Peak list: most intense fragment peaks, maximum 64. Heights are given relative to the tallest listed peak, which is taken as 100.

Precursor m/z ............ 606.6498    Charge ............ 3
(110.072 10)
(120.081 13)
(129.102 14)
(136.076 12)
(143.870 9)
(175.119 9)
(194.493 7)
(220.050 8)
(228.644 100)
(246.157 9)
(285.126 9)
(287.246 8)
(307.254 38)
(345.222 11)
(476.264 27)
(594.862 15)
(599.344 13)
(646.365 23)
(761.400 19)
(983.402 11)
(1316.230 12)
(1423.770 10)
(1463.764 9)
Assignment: KIDEIIDETDGIMVAR, highly likely
PTMs: none; Molecular formula: C77H132N20O28S; Calculated monoisotopic mass: 1816.9241 Da; Precursor mass error: +1.9 ppm; Bonds covered: 7 of 15; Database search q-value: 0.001; Neutral mass: 1816.928 Da
Explained peaks: {"y(1)": 175.119, "y(2)": 246.157, "y(3)": 345.222, "y(4)": 476.264, "b(5)": 599.344, "y(6)": 646.365, "y(7)": 761.400}

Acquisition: Species of origin: Ixodes ricinus. Proteins were proteolysed with trypsin. Acquisition: HCD on Q Exactive HF.